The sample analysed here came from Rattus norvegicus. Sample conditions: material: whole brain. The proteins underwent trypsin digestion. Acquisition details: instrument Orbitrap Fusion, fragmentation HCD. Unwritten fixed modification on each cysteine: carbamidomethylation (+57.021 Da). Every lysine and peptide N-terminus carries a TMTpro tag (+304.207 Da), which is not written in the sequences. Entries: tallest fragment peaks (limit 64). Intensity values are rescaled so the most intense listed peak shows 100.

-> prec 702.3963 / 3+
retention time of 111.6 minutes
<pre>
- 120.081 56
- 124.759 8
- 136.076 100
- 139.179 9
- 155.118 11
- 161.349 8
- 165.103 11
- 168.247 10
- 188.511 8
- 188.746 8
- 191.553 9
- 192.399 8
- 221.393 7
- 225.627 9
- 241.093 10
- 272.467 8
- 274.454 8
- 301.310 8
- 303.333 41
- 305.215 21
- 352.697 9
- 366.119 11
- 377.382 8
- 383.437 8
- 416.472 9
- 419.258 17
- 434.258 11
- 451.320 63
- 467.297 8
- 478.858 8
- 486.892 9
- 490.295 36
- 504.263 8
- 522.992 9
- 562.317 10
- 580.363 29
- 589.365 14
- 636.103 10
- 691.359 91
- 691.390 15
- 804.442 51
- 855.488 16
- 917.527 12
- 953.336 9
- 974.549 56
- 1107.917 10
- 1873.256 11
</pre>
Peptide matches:
1. EQELLGYLFQEK (99%)
PTMs: only the fixed ones | Mass error: -1.5 ppm | Backbone bonds with an ion: 9 of 11 | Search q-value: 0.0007 | Protein match: Anillin, actin binding protein (Anln, A0A8I6AE50) | Position in protein: 960-971 | Neutral mass: 2104.167 Da | Order taken from the database: Y7-L8, F9-Q10
Peak identities:
* 451.320 = y1
* 580.363 = y2
* 855.488 = y4
* 434.258 = b1
* 562.317 = b2
* 691.359 = b3
* 804.442 = b4
* 917.527 = b5
* 974.549 = b6
* 691.390 = y3-NH3
* 120.081 = immonium F
* 136.076 = immonium Y
* 305.215 = cleaved tag